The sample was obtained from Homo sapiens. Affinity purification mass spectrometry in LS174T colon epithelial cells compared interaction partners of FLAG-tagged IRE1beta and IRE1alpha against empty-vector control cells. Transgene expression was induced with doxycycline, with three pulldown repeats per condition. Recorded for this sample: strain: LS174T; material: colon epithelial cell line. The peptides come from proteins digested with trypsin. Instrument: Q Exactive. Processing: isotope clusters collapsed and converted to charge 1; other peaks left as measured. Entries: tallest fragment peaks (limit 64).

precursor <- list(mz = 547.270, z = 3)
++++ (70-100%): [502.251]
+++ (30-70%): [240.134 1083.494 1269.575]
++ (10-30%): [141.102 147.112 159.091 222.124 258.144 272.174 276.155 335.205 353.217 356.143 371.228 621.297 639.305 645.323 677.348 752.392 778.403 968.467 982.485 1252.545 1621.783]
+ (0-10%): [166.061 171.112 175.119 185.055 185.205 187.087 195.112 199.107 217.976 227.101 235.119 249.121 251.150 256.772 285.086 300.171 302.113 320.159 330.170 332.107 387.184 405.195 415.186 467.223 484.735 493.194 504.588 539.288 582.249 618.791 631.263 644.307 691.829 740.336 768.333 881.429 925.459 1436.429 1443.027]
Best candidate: EKLWDSELHPEEK
ID confidence: confident, 99%
PTMs: none
Intensity explained: 70%
Backbone bonds with an ion: 11 of 12
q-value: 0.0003
Protein: Serine/threonine-protein kinase/endoribonuclease IRE2 (ERN2, Q76MJ5)
Location: 408-420
Species: Homo sapiens
Measured neutral mass: 1638.788 Da
Residues the ladder does not order: E1-K2
Ion assignments:
- y1, 147.112
- y2, 276.155
- y3, 405.195
- y4, 502.251
- y5, 639.305
- y5++, 320.159
- y6, 752.392
- y7, 881.429
- y8, 968.467
- y8++, 484.735
- y9, 1083.494
- y10, 1269.575
- y11++, 691.829
- b2, 258.144
- b3, 371.228
- y3-H2O, 387.184
- y5-H2O, 621.297
- y10-NH3, 1252.545
- b2-H2O, 240.134
- b3-H2O, 353.217
- b4-H2O, 539.288
- int PE-CO, 199.107
- int PE, 227.101
- int HP, 235.119
- int LH, 251.150
- int LW-CO, 272.174
- int LW, 300.171
- int WD, 302.113
- int DSE, 332.107
- int PEE, 356.143
- int SELH, 467.223
- immonium W, 159.091